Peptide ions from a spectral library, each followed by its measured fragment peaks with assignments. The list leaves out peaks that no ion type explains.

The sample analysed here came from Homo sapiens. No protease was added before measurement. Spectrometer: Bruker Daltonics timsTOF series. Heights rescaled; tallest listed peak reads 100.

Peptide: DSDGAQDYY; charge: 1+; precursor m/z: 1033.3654
372.146 14 int(DGAQ)
407.151 11 int(QDY)
418.156 18 a5
428.140 13 b5-18
446.148 75 b5
460.165 9 y3
556.196 38 b6-18
570.218 21 y4-18
574.206 70 b6
588.229 61 y4
659.262 11 y5
671.220 50 b7-18
689.232 100 b7
824.307 21 a8
834.282 61 b8-18
852.298 82 b8
Probability: 0.99

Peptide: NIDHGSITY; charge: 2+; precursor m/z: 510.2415
283.123 5 y2
310.114 4 int(DHG)
463.183 4 b4-17
480.212 14 b4
520.208 10 b5-17
537.236 21 b5
596.277 14 a6
606.262 40 b6-18
607.244 14 b6-17
624.268 70 b6
677.319 3 y6
709.357 38 a7
719.343 100 b7-18
737.352 62 b7
774.342 8 y7-18
792.355 13 y7
820.386 56 b8-18
838.403 38 b8
905.425 6 y8
Probability: 0.99